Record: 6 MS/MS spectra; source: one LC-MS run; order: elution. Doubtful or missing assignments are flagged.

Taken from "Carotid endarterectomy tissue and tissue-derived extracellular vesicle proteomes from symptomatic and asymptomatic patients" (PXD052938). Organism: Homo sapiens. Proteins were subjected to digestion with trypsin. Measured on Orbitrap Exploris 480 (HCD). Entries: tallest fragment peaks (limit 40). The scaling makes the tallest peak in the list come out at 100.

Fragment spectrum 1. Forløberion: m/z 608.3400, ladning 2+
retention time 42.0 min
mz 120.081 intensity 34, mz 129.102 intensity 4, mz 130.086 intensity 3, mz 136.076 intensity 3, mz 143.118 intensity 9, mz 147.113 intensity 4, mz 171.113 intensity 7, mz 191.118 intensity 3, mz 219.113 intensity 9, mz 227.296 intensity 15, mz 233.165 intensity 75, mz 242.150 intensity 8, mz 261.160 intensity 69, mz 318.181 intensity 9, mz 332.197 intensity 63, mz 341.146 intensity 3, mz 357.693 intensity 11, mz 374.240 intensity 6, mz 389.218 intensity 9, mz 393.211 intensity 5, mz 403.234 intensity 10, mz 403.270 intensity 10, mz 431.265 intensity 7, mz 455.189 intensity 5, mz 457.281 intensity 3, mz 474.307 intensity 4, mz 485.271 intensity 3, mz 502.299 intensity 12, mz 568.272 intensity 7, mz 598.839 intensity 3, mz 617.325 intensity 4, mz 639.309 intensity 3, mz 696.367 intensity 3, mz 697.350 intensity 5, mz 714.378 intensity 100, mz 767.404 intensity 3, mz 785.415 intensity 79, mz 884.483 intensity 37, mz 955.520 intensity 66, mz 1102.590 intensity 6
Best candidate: LFAVAPN[Deamidated]QNLK
Match confidence: 85%
Could also be: LFAVAPNQ[Deamidated]NLK, 15%
Too few site-determining ions to place the modification firmly.
Formula: C56H90N14O16
Peaks accounted for for the first candidate:
mz 120.081 intensity 34 [immonium F], mz 129.102 intensity 4 [y1-H2O], mz 130.086 intensity 3 [y1-NH3], mz 136.076 intensity 3 [unknown], mz 143.118 intensity 9 [internal AV-CO], mz 147.113 intensity 4 [y1], mz 171.113 intensity 7 [internal AV], mz 191.118 intensity 3 [internal FA-CO], mz 219.113 intensity 9 [internal FA], mz 227.296 intensity 15 [unknown], mz 233.165 intensity 75 [a2], mz 242.150 intensity 8 [internal AVA], mz 261.160 intensity 69 [b2], mz 318.181 intensity 9 [internal FAV], mz 332.197 intensity 63 [b3], mz 341.146 intensity 3 [internal PN[Deamidated]Q], mz 357.693 intensity 11 [y6 2+], mz 374.240 intensity 6 [y3], mz 389.218 intensity 9 [internal FAVA], mz 393.211 intensity 5 [y7 2+], mz 403.234 intensity 10 [unknown], mz 403.270 intensity 10 [a4], mz 431.265 intensity 7 [b4], mz 455.189 intensity 5 [internal PN[Deamidated]QN], mz 457.281 intensity 3 [unknown], mz 474.307 intensity 4 [a5], mz 485.271 intensity 3 [y4-NH3], mz 502.299 intensity 12 [b5], mz 568.272 intensity 7 [internal PN[Deamidated]QNL], mz 598.839 intensity 3 [unknown], mz 617.325 intensity 4 [y5], mz 639.309 intensity 3 [unknown], mz 696.367 intensity 3 [b7-H2O], mz 697.350 intensity 5 [b7-NH3], mz 714.378 intensity 100 [b7], mz 767.404 intensity 3 [unknown], mz 785.415 intensity 79 [y7], mz 884.483 intensity 37 [y8], mz 955.520 intensity 66 [y9], mz 1102.590 intensity 6 [y10]

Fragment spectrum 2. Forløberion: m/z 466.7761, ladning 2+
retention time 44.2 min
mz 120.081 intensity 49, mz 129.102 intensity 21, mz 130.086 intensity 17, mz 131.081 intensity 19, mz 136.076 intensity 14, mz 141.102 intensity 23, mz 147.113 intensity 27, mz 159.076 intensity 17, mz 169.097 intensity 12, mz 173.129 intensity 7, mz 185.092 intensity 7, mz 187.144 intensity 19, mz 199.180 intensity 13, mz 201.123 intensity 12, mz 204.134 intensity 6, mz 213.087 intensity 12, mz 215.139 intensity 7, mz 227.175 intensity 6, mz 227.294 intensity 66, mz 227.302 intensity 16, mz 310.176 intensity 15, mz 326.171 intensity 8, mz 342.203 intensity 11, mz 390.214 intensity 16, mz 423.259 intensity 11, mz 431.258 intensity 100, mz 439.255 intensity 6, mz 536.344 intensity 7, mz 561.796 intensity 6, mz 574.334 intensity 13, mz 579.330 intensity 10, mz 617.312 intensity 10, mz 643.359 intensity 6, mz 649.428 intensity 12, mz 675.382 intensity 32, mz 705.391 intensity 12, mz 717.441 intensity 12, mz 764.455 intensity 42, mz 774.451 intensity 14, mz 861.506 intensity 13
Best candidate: VQ[Deamidated]LPAYLK
Match confidence: 55%
Could also be: TRLRAMGK, 10%; something unlisted, 35%
The evidence is split between these peptides.
Peaks accounted for for the first candidate:
mz 120.081 intensity 49 [unknown], mz 129.102 intensity 21 [y1-H2O], mz 130.086 intensity 17 [y1-NH3], mz 131.081 intensity 19 [unknown], mz 136.076 intensity 14 [immonium Y], mz 141.102 intensity 23 [unknown], mz 147.113 intensity 27 [y1], mz 159.076 intensity 17 [unknown], mz 169.097 intensity 12 [unknown], mz 173.129 intensity 7 [unknown], mz 185.092 intensity 7 [unknown], mz 187.144 intensity 19 [unknown], mz 199.180 intensity 13 [unknown], mz 201.123 intensity 12 [a2], mz 204.134 intensity 6 [unknown], mz 213.087 intensity 12 [unknown], mz 215.139 intensity 7 [unknown], mz 227.175 intensity 6 [unknown], mz 227.294 intensity 66 [unknown], mz 227.302 intensity 16 [unknown], mz 310.176 intensity 15 [unknown], mz 326.171 intensity 8 [unknown], mz 342.203 intensity 11 [b3], mz 390.214 intensity 16 [unknown], mz 423.259 intensity 11 [y3], mz 431.258 intensity 100 [unknown], mz 439.255 intensity 6 [b4], mz 536.344 intensity 7 [unknown], mz 561.796 intensity 6 [unknown], mz 574.334 intensity 13 [y5-NH3], mz 579.330 intensity 10 [unknown], mz 617.312 intensity 10 [unknown], mz 643.359 intensity 6 [unknown], mz 649.428 intensity 12 [unknown], mz 675.382 intensity 32 [unknown], mz 705.391 intensity 12 [unknown], mz 717.441 intensity 12 [unknown], mz 764.455 intensity 42 [unknown], mz 774.451 intensity 14 [unknown], mz 861.506 intensity 13 [unknown]

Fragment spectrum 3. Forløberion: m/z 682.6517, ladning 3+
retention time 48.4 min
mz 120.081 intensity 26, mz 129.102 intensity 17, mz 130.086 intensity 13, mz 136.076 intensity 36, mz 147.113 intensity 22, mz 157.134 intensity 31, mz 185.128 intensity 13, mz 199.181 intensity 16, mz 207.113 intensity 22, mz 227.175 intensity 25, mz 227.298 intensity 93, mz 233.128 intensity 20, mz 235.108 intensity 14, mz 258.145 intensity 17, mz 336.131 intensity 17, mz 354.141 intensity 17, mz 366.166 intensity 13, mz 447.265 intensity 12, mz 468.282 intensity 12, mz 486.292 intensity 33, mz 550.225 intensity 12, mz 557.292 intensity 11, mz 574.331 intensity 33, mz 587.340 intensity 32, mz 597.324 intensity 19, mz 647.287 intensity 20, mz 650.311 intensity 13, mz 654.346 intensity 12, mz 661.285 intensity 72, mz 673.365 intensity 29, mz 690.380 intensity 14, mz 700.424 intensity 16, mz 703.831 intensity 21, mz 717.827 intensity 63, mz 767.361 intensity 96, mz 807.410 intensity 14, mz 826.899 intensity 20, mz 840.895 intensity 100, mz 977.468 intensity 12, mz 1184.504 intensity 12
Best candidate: AYISM[Oxidation]HSYSQHIVFPYS
Match confidence: 90%
Formula: C95H132N22O27S
Peaks accounted for:
mz 120.081 intensity 26 [immonium F], mz 129.102 intensity 17 [unknown], mz 130.086 intensity 13 [unknown], mz 136.076 intensity 36 [immonium Y], mz 147.113 intensity 22 [unknown], mz 157.134 intensity 31 [unknown], mz 185.128 intensity 13 [unknown], mz 199.181 intensity 16 [unknown], mz 207.113 intensity 22 [a2], mz 227.175 intensity 25 [unknown], mz 227.298 intensity 93 [unknown], mz 233.128 intensity 20 [unknown], mz 235.108 intensity 14 [b2], mz 258.145 intensity 17 [unknown], mz 336.131 intensity 17 [unknown], mz 354.141 intensity 17 [unknown], mz 366.166 intensity 13 [y3], mz 447.265 intensity 12 [unknown], mz 468.282 intensity 12 [unknown], mz 486.292 intensity 33 [unknown], mz 550.225 intensity 12 [unknown], mz 557.292 intensity 11 [unknown], mz 574.331 intensity 33 [unknown], mz 587.340 intensity 32 [unknown], mz 597.324 intensity 19 [unknown], mz 647.287 intensity 20 [unknown], mz 650.311 intensity 13 [unknown], mz 654.346 intensity 12 [unknown], mz 661.285 intensity 72 [b11 2+], mz 673.365 intensity 29 [unknown], mz 690.380 intensity 14 [unknown], mz 700.424 intensity 16 [unknown], mz 703.831 intensity 21 [unknown], mz 717.827 intensity 63 [b12 2+], mz 767.361 intensity 96 [b13 2+], mz 807.410 intensity 14 [unknown], mz 826.899 intensity 20 [unknown], mz 840.895 intensity 100 [b14 2+], mz 977.468 intensity 12 [unknown], mz 1184.504 intensity 12 [b10]

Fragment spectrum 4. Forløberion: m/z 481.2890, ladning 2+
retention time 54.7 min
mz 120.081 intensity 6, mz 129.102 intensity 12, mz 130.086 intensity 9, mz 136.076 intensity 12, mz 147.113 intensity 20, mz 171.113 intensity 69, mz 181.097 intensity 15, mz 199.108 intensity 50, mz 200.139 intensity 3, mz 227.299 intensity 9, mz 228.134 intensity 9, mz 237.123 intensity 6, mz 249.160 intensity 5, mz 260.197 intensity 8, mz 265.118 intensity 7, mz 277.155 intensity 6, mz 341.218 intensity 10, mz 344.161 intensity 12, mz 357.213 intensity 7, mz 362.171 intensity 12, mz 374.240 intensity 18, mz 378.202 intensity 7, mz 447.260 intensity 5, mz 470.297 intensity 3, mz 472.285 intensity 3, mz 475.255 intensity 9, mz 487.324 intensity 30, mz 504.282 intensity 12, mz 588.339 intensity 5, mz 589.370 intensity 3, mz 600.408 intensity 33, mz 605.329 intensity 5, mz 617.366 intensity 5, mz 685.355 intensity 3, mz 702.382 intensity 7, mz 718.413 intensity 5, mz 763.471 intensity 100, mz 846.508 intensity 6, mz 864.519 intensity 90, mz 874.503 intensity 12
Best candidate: PTYILNIK
Match confidence: 99%
Formula: C46H76N10O12
Peaks accounted for:
mz 120.081 intensity 6 [unknown], mz 129.102 intensity 12 [y1-H2O], mz 130.086 intensity 9 [y1-NH3], mz 136.076 intensity 12 [immonium Y], mz 147.113 intensity 20 [y1], mz 171.113 intensity 69 [a2], mz 181.097 intensity 15 [b2-H2O], mz 199.108 intensity 50 [b2], mz 200.139 intensity 3 [internal LN-CO], mz 227.299 intensity 9 [unknown], mz 228.134 intensity 9 [internal LN], mz 237.123 intensity 6 [internal TY-CO], mz 249.160 intensity 5 [internal YI-CO], mz 260.197 intensity 8 [y2], mz 265.118 intensity 7 [internal TY], mz 277.155 intensity 6 [internal YI], mz 341.218 intensity 10 [internal ILN], mz 344.161 intensity 12 [b3-H2O], mz 357.213 intensity 7 [y3-NH3], mz 362.171 intensity 12 [b3], mz 374.240 intensity 18 [y3], mz 378.202 intensity 7 [internal TYI], mz 447.260 intensity 5 [a4], mz 470.297 intensity 3 [y4-NH3], mz 472.285 intensity 3 [parent-H2O 2+], mz 475.255 intensity 9 [b4], mz 487.324 intensity 30 [y4], mz 504.282 intensity 12 [internal YILN], mz 588.339 intensity 5 [b5], mz 589.370 intensity 3 [unknown], mz 600.408 intensity 33 [y5], mz 605.329 intensity 5 [unknown], mz 617.366 intensity 5 [unknown], mz 685.355 intensity 3 [b6-NH3], mz 702.382 intensity 7 [b6], mz 718.413 intensity 5 [unknown], mz 763.471 intensity 100 [y6], mz 846.508 intensity 6 [y7-H2O], mz 864.519 intensity 90 [y7], mz 874.503 intensity 12 [unknown]

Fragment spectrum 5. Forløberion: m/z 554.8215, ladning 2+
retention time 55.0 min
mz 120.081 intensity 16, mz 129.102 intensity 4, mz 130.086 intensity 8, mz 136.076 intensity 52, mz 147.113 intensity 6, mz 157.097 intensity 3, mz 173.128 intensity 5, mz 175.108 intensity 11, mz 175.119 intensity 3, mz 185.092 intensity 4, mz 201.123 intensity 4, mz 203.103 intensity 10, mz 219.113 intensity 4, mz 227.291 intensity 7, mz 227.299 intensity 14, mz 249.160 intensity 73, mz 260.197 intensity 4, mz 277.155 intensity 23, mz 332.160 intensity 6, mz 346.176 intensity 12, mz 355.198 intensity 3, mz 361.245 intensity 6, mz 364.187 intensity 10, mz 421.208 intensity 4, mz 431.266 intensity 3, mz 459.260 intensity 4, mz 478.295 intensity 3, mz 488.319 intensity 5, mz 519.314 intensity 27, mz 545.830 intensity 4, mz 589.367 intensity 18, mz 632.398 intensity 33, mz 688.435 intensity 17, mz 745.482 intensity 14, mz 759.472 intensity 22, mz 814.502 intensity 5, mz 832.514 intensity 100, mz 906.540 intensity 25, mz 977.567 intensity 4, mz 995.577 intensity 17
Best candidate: TTFAVTSILR
Match confidence: 99%
Formula: C50H85N13O15
Peaks accounted for:
mz 120.081 intensity 16 [immonium F], mz 129.102 intensity 4 [unknown], mz 130.086 intensity 8 [unknown], mz 136.076 intensity 52 [unknown], mz 147.113 intensity 6 [unknown], mz 157.097 intensity 3 [unknown], mz 173.128 intensity 5 [unknown], mz 175.108 intensity 11 [a2], mz 175.119 intensity 3 [y1], mz 185.092 intensity 4 [b2-H2O], mz 201.123 intensity 4 [unknown], mz 203.103 intensity 10 [b2], mz 219.113 intensity 4 [unknown], mz 227.291 intensity 7 [unknown], mz 227.299 intensity 14 [unknown], mz 249.160 intensity 73 [unknown], mz 260.197 intensity 4 [unknown], mz 277.155 intensity 23 [unknown], mz 332.160 intensity 6 [b3-H2O], mz 346.176 intensity 12 [unknown], mz 355.198 intensity 3 [unknown], mz 361.245 intensity 6 [unknown], mz 364.187 intensity 10 [unknown], mz 421.208 intensity 4 [b4], mz 431.266 intensity 3 [unknown], mz 459.260 intensity 4 [unknown], mz 478.295 intensity 3 [unknown], mz 488.319 intensity 5 [y4], mz 519.314 intensity 27 [unknown], mz 545.830 intensity 4 [unknown], mz 589.367 intensity 18 [y5], mz 632.398 intensity 33 [unknown], mz 688.435 intensity 17 [y6], mz 745.482 intensity 14 [unknown], mz 759.472 intensity 22 [y7], mz 814.502 intensity 5 [unknown], mz 832.514 intensity 100 [unknown], mz 906.540 intensity 25 [y8], mz 977.567 intensity 4 [unknown], mz 995.577 intensity 17 [unknown]

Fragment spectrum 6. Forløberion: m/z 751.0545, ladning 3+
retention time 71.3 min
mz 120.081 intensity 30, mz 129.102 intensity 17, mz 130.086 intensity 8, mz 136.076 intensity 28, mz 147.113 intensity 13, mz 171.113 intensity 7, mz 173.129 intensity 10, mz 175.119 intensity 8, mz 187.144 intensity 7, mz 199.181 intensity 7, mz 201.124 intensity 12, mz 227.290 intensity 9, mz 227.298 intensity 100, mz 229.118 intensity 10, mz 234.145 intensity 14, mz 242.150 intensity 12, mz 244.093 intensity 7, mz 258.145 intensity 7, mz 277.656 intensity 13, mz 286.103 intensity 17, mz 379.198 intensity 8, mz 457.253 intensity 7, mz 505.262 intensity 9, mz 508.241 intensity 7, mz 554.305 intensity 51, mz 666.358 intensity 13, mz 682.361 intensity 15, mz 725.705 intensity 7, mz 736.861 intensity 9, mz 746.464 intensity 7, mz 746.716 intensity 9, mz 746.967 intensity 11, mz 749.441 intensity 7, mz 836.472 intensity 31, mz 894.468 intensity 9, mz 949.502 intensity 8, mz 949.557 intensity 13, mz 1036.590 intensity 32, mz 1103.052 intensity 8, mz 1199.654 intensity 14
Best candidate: LN[Deamidated]QQFVHFTQLDLSYLQR
Match confidence: 55%
Could also be: something unlisted, 45%
Peaks accounted for:
mz 120.081 intensity 30 [immonium F], mz 129.102 intensity 17 [unknown], mz 130.086 intensity 8 [unknown], mz 136.076 intensity 28 [immonium Y], mz 147.113 intensity 13 [unknown], mz 171.113 intensity 7 [unknown], mz 173.129 intensity 10 [unknown], mz 175.119 intensity 8 [y1], mz 187.144 intensity 7 [unknown], mz 199.181 intensity 7 [unknown], mz 201.124 intensity 12 [a2], mz 227.290 intensity 9 [unknown], mz 227.298 intensity 100 [unknown], mz 229.118 intensity 10 [b2], mz 234.145 intensity 14 [unknown], mz 242.150 intensity 12 [unknown], mz 244.093 intensity 7 [unknown], mz 258.145 intensity 7 [unknown], mz 277.656 intensity 13 [unknown], mz 286.103 intensity 17 [unknown], mz 379.198 intensity 8 [unknown], mz 457.253 intensity 7 [unknown], mz 505.262 intensity 9 [unknown], mz 508.241 intensity 7 [unknown], mz 554.305 intensity 51 [unknown], mz 666.358 intensity 13 [y5], mz 682.361 intensity 15 [unknown], mz 725.705 intensity 7 [unknown], mz 736.861 intensity 9 [b12 2+], mz 746.464 intensity 7 [unknown], mz 746.716 intensity 9 [unknown], mz 746.967 intensity 11 [unknown], mz 749.441 intensity 7 [unknown], mz 836.472 intensity 31 [unknown], mz 894.468 intensity 9 [y7], mz 949.502 intensity 8 [unknown], mz 949.557 intensity 13 [unknown], mz 1036.590 intensity 32 [unknown], mz 1103.052 intensity 8 [unknown], mz 1199.654 intensity 14 [unknown]